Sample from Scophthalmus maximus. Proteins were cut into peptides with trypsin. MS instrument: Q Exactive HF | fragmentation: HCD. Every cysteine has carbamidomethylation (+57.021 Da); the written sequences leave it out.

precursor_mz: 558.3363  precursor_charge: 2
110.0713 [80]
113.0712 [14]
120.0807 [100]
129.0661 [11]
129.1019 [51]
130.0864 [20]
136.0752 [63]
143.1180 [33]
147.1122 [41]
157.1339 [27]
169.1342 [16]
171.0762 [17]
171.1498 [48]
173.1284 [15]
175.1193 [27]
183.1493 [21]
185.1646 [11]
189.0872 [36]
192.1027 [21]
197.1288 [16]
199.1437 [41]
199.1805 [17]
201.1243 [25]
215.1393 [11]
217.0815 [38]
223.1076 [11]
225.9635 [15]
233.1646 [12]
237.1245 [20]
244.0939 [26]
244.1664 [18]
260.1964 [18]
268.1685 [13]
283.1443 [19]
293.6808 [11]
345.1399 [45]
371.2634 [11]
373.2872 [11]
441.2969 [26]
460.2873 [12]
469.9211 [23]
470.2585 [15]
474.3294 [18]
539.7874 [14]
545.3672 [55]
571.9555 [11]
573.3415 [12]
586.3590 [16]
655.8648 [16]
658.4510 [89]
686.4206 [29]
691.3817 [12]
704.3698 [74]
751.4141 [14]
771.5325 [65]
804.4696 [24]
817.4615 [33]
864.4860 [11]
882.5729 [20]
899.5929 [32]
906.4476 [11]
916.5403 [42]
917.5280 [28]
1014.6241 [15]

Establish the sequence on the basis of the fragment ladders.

Precursor record: m/z 558.3363 | charge 2+ | neutral mass 1114.658 Da.

y series (read from the C-terminus; start 19.018, water plus a proton):
y1 147.1122: +128.0944 = K
y2 260.1964: +113.0842 = L/I
y3 373.2872: +113.0908 = L/I
y4 474.3294: +101.0422 = T
y5 545.3672: +71.0378 = A
y6 658.4510: +113.0838 = L/I
y7 771.5325: +113.0815 = L/I
y8 899.5929: +128.0604 = Q
y9 1014.6241: +115.0312 = D
End of the y ladder to MH+: 101.04 = T

We read the b series from the N-terminus, starting from a proton (1.007):
b2 217.0815: +216.0742 = a gap consistent with D + T, or E + S
b3 345.1399: +128.0584 = Q

matched_peptide = TDQLLATLLK; calculated_mass = 1114.660 Da. The steps do not tell L from I, so the letters chosen there are not shown by the ladders.

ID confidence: 99%
Marked peaks:
147.1122: y(1)
260.1964: y(2)
373.2872: y(3)
474.3294: y(4)
545.3672: y(5)
658.4510: y(6)
771.5325: y(7)
899.5929: y(8)
1014.6241: y(9)
217.0815: b(2)
345.1399: b(3)
129.1019: y(1)-H2O
130.0864: y(1)-NH3
882.5729: y(8)-NH3
441.2969: y(8)-H2O++
189.0872: a(2)
470.2585: int DQLL